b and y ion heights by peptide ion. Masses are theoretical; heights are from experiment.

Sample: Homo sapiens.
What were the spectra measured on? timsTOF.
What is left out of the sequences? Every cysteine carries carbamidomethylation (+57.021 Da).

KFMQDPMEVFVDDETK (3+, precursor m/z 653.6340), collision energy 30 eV
325.65 70 b5^2
353.67 63 y6^2
377.20 67 y3
427.20 63 y7^2
476.73 100 y8^2
492.23 50 y4
504.22 63 b8^2
535.27 46 b4
553.75 91 b9^2
607.26 63 y5
650.30 42 b5
655.30 75 y11^2
706.33 57 y6
747.35 48 b6
853.39 55 y7
878.39 57 b7
952.46 23 y8
1007.43 22 b8
1081.50 47 y9
1106.50 17 b9
1253.57 40 b10

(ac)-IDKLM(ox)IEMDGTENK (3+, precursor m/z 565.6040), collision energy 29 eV
261.16 34 y2
390.20 22 y3
397.67 39 y7^2
399.22 34 b3
451.24 21 b7^2
491.25 11 y4
512.31 27 b4
548.27 99 y5
574.27 35 b9^2
659.34 60 b5
663.29 100 y6
772.43 57 b6
794.33 57 y7
901.47 24 b7
923.38 97 y8
1036.46 23 y9

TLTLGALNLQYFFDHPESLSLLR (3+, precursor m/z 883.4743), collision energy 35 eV
316.19 46 b3
429.27 73 b4
486.29 69 b5
488.32 61 y4
526.30 65 y9^2
557.33 90 b6
583.81 71 y10^2
670.41 28 b7
688.44 31 y6
812.41 72 y13^2
867.95 95 b15^2
876.44 40 y14^2
897.54 98 b9
914.53 67 y8
932.98 48 y15^2
990.00 71 y16^2
1025.60 38 b10
1046.55 80 y17^2
1082.07 62 y18^2
1110.58 47 y19^2
1167.12 49 y20^2
1181.11 100 b21^2
1217.64 35 y21^2

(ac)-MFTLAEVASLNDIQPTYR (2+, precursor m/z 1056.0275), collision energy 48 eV
338.18 46 y2
422.17 86 b3
439.23 24 y3
535.26 16 b4
536.28 100 y4
606.30 69 b5
664.34 63 y5
735.34 45 b6
777.43 25 y6
834.41 64 b7
905.44 39 b8
992.48 38 b9
1006.50 67 y8
1119.58 14 y9
1206.61 15 y10
1277.65 39 y11
1376.72 23 y12
1447.71 23 b13

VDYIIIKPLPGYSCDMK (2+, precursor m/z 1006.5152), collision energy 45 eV
378.17 100 b3
553.21 89 y4
717.42 81 b6
845.51 70 b7
957.38 35 y8
1167.52 37 y10
1295.61 65 y11

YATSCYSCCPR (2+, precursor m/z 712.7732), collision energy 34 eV
235.11 58 b2
272.17 50 y2
336.16 46 b3
423.19 33 b4
432.20 57 y3
583.22 50 b5
592.23 36 y4
679.27 100 y5
746.28 30 b6
833.31 30 b7
842.33 58 y6
993.34 35 b8
1002.36 61 y7
1089.39 59 y8
1190.44 53 y9

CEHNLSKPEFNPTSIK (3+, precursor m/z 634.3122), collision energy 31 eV
427.14 58 b3
516.77 79 y9^2
541.18 25 b4
545.33 85 y5
548.25 65 b9^2
654.27 54 b5
659.37 65 y6
678.80 71 b11^2
680.88 100 y12^2
737.90 45 y13^2
741.30 49 b6
806.43 39 y14^2
806.44 57 y7
869.39 29 b7
935.48 39 y8
1032.54 86 y9
1356.60 43 b11

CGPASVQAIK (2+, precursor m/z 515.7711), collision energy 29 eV
218.06 15 b2
260.20 14 y2
315.11 17 b3
331.23 11 y3
386.15 14 b4
459.29 27 y4
473.18 7 b5
558.36 10 y5
572.25 6 b6
645.39 54 y6
700.31 4 b7
716.43 46 y7
771.35 12 b8
813.48 100 y8
870.50 28 y9
884.43 7 b9

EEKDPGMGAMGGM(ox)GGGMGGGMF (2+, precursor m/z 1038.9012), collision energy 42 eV
354.15 36 y3
387.19 100 b3
468.19 83 y5
502.21 69 b4
656.25 81 y7
770.30 49 y9
787.33 56 b7
915.39 62 b9
917.33 34 y10
974.35 33 y11
1031.37 58 y12
1046.43 35 b10
1103.45 69 b11
1160.47 42 b12
1162.41 45 y13
1233.45 65 y14
1290.47 45 y15
1364.53 38 b14
1609.61 49 b17
1666.63 22 b18

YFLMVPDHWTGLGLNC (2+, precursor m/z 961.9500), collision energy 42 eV
293.09 52 y2
311.14 42 b2
406.18 35 y3
424.22 100 b3
555.26 20 b4
576.28 18 y5
633.30 17 y6
654.33 16 b5
734.35 41 y7
920.43 37 y8
1269.57 24 y11
1368.64 30 y12
1460.70 18 b12
1517.72 18 b13
1612.76 23 y14
1630.81 12 b14